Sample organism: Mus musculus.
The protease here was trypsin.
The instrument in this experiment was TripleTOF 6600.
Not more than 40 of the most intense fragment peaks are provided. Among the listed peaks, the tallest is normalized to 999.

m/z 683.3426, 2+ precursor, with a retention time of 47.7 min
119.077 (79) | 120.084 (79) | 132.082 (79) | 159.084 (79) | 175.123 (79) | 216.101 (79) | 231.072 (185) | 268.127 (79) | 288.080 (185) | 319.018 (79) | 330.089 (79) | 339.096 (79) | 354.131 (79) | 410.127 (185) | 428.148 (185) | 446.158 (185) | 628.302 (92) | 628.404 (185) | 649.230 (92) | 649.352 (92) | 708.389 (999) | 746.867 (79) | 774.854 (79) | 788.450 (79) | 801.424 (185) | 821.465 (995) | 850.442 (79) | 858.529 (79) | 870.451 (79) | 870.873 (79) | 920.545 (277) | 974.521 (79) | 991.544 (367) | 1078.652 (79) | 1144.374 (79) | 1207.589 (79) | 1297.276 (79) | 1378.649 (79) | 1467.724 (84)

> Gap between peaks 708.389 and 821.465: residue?
The gap is 113.076, which matches leucine or isoleucine (L/I), residue mass 113.084.

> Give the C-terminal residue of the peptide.
The residue is arginine (R).

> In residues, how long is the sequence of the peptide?
Length: 12 residues.

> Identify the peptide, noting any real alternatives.
DDGSAVIWVTFR, 99%

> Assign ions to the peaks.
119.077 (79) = ? | 120.084 (79) = F immonium | 132.082 (79) = ? | 159.084 (79) = ? | 175.123 (79) = y1+ | 216.101 (79) = int GSA | 231.072 (185) = b2+ | 268.127 (79) = ? | 288.080 (185) = b3+ | 319.018 (79) = ? | 330.089 (79) = ? | 339.096 (79) = ? | 354.131 (79) = ? | 410.127 (185) = ? | 428.148 (185) = b5-H2O+ | 446.158 (185) = b5+ | 628.302 (92) = ? | 628.404 (185) = ? | 649.230 (92) = ? | 649.352 (92) = ? | 708.389 (999) = y5+ | 746.867 (79) = ? | 774.854 (79) = ? | 788.450 (79) = ? | 801.424 (185) = ? | 821.465 (995) = y6+ | 850.442 (79) = ? | 858.529 (79) = ? | 870.451 (79) = ? | 870.873 (79) = ? | 920.545 (277) = y7+ | 974.521 (79) = y8-NH3+ | 991.544 (367) = y8+ | 1078.652 (79) = y9+ | 1144.374 (79) = ? | 1207.589 (79) = ? | 1297.276 (79) = ? | 1378.649 (79) = ? | 1467.724 (84) = ?

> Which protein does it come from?
Coactosin-like protein (Cotl1, Q9CQI6), residues 19 to 30.